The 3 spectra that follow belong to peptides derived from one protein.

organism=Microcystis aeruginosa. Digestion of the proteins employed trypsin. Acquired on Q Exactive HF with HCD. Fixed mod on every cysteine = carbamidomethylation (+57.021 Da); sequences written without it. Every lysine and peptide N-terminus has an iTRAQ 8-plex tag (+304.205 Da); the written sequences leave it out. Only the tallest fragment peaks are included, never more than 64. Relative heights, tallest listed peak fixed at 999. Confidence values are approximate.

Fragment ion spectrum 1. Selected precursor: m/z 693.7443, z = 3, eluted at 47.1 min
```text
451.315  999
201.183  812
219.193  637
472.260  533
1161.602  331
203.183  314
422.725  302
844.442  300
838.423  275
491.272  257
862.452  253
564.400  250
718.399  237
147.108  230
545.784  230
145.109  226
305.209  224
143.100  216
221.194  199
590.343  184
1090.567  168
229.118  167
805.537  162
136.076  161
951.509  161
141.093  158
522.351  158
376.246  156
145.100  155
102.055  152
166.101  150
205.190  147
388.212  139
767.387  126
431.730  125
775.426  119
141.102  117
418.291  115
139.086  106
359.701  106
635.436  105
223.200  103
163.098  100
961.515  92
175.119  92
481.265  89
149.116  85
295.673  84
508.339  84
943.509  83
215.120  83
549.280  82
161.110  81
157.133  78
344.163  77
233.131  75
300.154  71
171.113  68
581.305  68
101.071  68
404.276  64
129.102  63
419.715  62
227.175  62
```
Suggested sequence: ADVQGSVEAILGALK [99%]
Fragment assignments: 101.071 is immonium Q; 102.055 is immonium E; 300.154 is int. VEA; 305.209 is whole tag; 376.246 is b1; 451.315 is y1; 491.272 is b2; 564.400 is y2; 590.343 is b3; 635.436 is y3; 718.399 is b4; 775.426 is b5; 805.537 is y5; 844.442 is b6-18; 862.452 is b6; 943.509 is b7-18; 961.515 is b7; 1090.567 is b8; 1161.602 is b9

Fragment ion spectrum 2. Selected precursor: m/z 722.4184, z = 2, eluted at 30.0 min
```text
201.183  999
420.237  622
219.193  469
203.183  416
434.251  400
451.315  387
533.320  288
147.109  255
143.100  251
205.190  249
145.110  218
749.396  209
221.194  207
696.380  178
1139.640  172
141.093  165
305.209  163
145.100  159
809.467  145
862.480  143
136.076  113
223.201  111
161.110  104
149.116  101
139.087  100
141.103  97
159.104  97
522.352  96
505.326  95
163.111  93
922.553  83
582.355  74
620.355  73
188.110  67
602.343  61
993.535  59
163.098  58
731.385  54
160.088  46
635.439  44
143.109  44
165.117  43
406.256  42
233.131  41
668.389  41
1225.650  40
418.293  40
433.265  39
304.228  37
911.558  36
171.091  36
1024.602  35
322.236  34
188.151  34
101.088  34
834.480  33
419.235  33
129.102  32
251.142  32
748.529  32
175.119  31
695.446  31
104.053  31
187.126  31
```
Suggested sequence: DLSELMK [99%]
Fragment assignments: 104.053 is immonium M; 305.209 is whole tag; 420.237 is b1; 451.315 is y1; 505.326 is a2; 533.320 is b2; 582.355 is y2; 602.343 is b3-18; 620.355 is b3; 695.446 is y3; 731.385 is b4-18; 749.396 is b4; 834.480 is a5; 862.480 is b5; 993.535 is b6; 1024.602 is y6

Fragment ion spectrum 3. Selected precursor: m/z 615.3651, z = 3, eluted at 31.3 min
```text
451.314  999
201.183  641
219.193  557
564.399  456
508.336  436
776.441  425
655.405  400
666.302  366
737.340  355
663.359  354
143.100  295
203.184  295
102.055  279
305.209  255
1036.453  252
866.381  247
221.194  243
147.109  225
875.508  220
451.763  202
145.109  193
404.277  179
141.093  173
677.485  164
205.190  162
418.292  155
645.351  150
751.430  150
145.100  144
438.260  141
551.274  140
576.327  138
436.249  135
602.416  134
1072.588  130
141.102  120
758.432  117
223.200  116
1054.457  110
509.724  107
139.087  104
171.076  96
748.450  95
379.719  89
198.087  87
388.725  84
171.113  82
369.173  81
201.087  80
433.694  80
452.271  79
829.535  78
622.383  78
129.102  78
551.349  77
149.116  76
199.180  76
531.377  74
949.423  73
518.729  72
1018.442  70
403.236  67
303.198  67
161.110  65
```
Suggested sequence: VGDSIVAGSVFGK [90%]
Fragment assignments: 305.209 is whole tag; 404.277 is b1; 451.314 is y1; 508.336 is y2; 576.327 is b3; 645.351 is b4-18; 655.405 is y3; 663.359 is b4; 748.450 is a5; 758.432 is b5-18; 776.441 is b5; 875.508 is b6; 1072.588 is b9-18

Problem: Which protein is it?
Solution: Translation initiation factor IF-2 (infB, B0JU67).

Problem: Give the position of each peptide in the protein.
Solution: DLSELMK (431-437), VGDSIVAGSVFGK (710-722), ADVQGSVEAILGALK (815-829).

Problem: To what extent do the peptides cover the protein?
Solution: They account for 35 of the protein's 1010 residues (3%).